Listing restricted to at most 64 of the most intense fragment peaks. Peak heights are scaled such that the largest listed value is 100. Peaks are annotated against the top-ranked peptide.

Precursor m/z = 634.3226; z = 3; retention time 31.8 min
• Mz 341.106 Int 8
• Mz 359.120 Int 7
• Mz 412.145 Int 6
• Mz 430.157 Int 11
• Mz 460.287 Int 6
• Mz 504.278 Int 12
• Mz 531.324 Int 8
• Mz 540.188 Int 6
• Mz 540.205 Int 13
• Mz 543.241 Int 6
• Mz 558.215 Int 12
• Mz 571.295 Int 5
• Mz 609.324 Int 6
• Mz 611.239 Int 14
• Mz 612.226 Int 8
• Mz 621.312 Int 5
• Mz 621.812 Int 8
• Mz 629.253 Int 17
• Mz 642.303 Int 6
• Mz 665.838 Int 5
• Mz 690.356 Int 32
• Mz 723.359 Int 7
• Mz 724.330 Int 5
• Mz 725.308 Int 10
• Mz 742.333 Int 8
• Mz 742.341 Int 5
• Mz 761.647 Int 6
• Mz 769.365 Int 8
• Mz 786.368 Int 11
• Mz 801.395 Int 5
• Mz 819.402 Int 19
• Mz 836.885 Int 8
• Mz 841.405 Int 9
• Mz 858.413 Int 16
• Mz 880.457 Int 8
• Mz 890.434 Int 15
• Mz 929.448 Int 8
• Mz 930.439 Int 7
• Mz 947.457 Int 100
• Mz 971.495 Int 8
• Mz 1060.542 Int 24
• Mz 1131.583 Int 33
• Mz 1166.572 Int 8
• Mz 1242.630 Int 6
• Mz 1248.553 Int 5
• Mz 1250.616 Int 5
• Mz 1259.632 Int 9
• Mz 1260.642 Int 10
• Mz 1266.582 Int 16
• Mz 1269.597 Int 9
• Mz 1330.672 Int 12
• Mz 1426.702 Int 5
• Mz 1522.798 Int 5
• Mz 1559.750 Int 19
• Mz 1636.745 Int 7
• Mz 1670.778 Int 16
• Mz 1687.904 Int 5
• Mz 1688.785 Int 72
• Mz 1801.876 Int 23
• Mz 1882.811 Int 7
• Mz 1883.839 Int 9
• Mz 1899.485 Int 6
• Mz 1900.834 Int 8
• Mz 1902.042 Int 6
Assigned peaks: {"y4": 504.278, "y5": 690.356, "y6": 819.402, "y7": 890.434, "y8": 947.457, "y9": 1060.542, "y10": 1131.583, "y11": 1259.632, "y12": 1330.672, "y12²⁺": 665.838, "y14": 1559.750, "y15": 1688.785, "y16": 1801.876, "b6": 642.303, "b8": 841.405, "y6-H2O": 801.395, "y8-H2O": 929.448, "y8-NH3": 930.439, "y11-H2O²⁺": 621.312, "y11-NH3²⁺": 621.812, "y13-H2O": 1426.702, "y15-H2O": 1670.778, "internal EDN-H2O": 341.106, "internal EDN": 359.120, "internal EDNA": 430.157, "y11 isotope": 1260.642}
Ranked matches:
1) VIEDNAQAIGAEWNDKK (0.99)
Mods: none
Precursor mass error: +7.0 ppm
Intensity explained: 61%
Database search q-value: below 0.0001
From protein: DegT/DnrJ/EryC1/StrS family aminotransferase (D1632_03530, A0A3M7LEC1)
Residues: 157-173
Species: Chryseobacterium nematophagum

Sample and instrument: This sample is of Chryseobacterium nematophagum origin. The sample: material: culture supernatant (secreted proteins); time: overnight culture; extract: TCA precipitation. The peptides result from digestion with trypsin. Acquisition was done on timsTOF HT.